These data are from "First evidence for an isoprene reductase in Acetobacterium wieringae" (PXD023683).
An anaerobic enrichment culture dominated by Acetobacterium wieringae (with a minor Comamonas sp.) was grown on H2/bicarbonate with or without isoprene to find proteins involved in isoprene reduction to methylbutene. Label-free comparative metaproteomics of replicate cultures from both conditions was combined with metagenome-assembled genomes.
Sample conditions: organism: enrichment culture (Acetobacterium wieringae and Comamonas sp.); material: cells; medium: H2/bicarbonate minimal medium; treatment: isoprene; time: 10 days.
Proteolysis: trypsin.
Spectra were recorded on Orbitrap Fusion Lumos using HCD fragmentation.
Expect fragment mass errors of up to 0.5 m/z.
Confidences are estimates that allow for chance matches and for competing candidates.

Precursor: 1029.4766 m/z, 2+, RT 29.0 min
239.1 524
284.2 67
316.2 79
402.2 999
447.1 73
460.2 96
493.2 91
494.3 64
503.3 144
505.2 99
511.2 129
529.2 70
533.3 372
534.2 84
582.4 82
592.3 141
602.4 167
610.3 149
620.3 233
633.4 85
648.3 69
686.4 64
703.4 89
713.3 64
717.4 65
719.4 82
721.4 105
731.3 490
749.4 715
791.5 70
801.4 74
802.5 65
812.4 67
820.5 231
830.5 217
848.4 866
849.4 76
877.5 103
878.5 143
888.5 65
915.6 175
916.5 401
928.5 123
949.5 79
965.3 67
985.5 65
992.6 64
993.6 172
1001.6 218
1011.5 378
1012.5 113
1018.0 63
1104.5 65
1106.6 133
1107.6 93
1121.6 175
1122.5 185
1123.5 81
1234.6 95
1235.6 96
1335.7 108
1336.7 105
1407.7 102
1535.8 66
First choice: no confident match
Observed mass: 2056.939 Da